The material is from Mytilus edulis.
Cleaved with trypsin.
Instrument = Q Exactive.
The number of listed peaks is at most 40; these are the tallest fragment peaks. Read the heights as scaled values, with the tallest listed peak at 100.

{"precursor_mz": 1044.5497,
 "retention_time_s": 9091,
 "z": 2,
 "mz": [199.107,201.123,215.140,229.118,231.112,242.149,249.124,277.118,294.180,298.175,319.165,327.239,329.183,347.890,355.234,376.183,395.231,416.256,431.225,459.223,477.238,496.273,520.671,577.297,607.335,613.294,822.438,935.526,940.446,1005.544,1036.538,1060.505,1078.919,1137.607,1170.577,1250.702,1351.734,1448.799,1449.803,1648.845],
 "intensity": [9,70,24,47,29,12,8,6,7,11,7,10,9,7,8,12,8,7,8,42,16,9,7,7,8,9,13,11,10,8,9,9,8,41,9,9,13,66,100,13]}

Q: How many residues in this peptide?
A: A total of 18 residues.

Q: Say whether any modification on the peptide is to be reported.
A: None to report.

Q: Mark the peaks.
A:
607.335  y5
822.438  y7
935.526  y8
1137.607  y10
1250.702  y11
1351.734  y12
1448.799  y13
229.118  b2
376.183  b3
477.238  b4
329.183  y3-H2O
459.223  b4-H2O
201.123  a2
199.107  int. PT
215.140  int. TI
231.112  int. FT-H2O
249.124  int. FT
1449.803  y13+i

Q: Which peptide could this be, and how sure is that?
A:
* DLFTYPTITTLSQFIEAK, 99%